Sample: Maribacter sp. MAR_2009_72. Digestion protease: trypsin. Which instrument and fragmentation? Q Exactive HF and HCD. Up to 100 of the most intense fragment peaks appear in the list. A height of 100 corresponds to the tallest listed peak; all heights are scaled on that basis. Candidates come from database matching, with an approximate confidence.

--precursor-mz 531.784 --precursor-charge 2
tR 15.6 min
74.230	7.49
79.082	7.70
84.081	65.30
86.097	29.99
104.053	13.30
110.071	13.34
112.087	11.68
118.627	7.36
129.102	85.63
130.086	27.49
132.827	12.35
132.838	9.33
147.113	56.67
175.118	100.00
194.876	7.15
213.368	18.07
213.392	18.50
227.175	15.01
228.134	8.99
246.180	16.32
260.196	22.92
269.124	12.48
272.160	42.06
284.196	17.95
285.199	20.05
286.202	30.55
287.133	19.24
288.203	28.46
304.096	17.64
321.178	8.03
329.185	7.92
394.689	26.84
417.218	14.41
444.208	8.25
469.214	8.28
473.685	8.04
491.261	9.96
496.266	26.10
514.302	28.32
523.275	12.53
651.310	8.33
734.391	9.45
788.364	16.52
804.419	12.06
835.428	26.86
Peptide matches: {"AGVTDKNVMK": "99%"}
Elemental formula: C44H79N13O15S
Explained intensity: 37%
Measured neutral mass: 1061.553 Da
Assigned peaks: {"84.081": "Imm-K-NH3", "104.053": "Imm-M", "129.102": "y1-H2O+", "130.086": "y1-NH3+", "147.113": "y1+", "228.134": "b3+", "329.185": "b4+", "444.208": "b5+", "491.261": "y4+", "496.266": "y9++", "523.275": "parent-NH3++", "734.391": "y6+", "835.428": "y7+"}